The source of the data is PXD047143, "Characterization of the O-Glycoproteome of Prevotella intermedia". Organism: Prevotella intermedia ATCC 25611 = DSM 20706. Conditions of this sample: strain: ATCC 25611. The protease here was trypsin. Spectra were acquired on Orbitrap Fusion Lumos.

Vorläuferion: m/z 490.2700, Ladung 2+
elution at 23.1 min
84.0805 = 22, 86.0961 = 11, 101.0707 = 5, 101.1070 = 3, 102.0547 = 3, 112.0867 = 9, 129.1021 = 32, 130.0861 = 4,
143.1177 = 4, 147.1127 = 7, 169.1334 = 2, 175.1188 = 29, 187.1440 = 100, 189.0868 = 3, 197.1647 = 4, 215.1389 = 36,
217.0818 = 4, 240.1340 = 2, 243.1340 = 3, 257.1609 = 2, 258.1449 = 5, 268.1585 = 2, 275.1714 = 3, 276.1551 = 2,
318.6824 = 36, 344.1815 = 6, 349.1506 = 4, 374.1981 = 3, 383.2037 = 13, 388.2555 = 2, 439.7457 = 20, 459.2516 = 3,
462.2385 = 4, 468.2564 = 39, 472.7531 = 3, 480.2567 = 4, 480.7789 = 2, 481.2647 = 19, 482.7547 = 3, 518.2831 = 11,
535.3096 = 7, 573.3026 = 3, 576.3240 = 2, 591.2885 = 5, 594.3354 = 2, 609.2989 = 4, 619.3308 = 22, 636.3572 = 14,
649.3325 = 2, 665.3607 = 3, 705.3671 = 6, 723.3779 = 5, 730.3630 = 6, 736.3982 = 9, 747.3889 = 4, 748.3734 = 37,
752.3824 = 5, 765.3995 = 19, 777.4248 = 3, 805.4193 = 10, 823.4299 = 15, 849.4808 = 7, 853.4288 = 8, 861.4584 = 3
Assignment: TLETGFRR [secure]
Modified residues: none | Chemical formula: C42H70N14O13 | Calculated monoisotopic mass: 978.5247 Da | Precursor mass error: +0.8 ppm | Bonds covered: 5 of 7 | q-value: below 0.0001 | Protein match: Small ribosomal subunit protein bS6 (rpsF, A0A0H5BL28) | Taxon: Prevotella intermedia | Neutral mass: 978.525 Da
Explained peaks: 86.0961: imm(L/I) | 102.0547: imm(E) | 112.0867: imm(R-NH3) | 175.1188: y1 | 187.1440: a2 | 215.1389: b2 | 243.1340: int. LE | 268.1585: y4++ | 318.6824: y5++ | 344.1815: b3 | 374.1981: y6-H2O++ | 383.2037: y6++ | 439.7457: y7++ | 481.2647: precursor-H2O++ | 518.2831: y4-NH3 | 535.3096: y4 | 619.3308: y5-NH3 | 636.3572: y5 | 747.3889: y6-H2O | 748.3734: y6-NH3 | 765.3995: y6 | 777.4248: a7 | 805.4193: b7 | 861.4584: y7-NH3